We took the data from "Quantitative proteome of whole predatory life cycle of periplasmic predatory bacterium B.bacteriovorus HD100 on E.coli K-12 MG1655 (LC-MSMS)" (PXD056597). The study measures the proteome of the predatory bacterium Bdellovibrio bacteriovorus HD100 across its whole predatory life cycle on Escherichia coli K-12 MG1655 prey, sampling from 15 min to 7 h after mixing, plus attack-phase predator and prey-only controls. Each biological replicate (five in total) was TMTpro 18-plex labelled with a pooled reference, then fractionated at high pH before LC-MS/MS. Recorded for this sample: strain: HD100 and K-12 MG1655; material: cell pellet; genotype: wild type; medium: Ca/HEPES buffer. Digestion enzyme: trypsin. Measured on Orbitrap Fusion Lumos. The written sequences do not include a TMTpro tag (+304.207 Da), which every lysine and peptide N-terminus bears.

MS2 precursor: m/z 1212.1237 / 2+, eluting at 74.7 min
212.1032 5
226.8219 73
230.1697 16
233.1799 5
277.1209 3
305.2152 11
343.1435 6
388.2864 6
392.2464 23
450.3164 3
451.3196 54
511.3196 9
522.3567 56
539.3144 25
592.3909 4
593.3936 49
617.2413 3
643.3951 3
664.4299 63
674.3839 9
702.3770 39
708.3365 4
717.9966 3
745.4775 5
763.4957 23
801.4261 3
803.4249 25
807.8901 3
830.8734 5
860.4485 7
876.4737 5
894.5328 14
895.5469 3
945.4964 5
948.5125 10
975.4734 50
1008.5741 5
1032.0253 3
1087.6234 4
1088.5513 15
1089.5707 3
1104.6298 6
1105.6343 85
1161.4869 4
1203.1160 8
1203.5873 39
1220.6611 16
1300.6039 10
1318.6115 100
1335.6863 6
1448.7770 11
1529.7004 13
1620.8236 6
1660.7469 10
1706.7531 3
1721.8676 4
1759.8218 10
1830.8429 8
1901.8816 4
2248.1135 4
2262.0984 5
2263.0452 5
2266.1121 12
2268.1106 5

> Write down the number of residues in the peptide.
Length: 17 residues.

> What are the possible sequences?
1) SFYTGDLDDPNMVAAAK | 99%

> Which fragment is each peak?
212.10 [internal PN]; 305.22 [whole tag]; 343.14 [internal PNM]; 392.25 [b1]; 451.32 [y1]; 511.32 [a2]; 522.36 [y2]; 539.31 [b2]; 593.39 [y3]; 664.43 [y4]; 674.38 [a3]; 702.38 [b3]; 763.50 [y5]; 803.42 [b4]; 860.45 [b5]; 894.53 [y6]; 975.47 [b6]; 1008.57 [y7]; 1088.55 [b7]; 1105.63 [y8]; 1203.12 [precursor-H2O++]; 1203.59 [b8]; 1220.66 [y9]; 1300.60 [b9-H2O]; 1318.61 [b9]; 1335.69 [y10]; 1448.78 [y11]; 1529.70 [b11]; 1620.82 [y13]; 1660.75 [b12]; 1721.87 [y14]; 1759.82 [b13]; 1830.84 [b14]; 1901.88 [b15]

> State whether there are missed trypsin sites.
None were missed.

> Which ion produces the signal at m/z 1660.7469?
Assignment for m/z 1660.7469: b12, i.e. the first 12 residues (SFYTGDLDDPNM), charge 1+.

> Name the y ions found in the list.
y1, y2, y3, y4, y5, y6, y7, y8, y9, y10, y11, y13 and y14.

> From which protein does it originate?
Uncharacterized protein (Bd3000, Q6MIZ4), residues 228 to 244.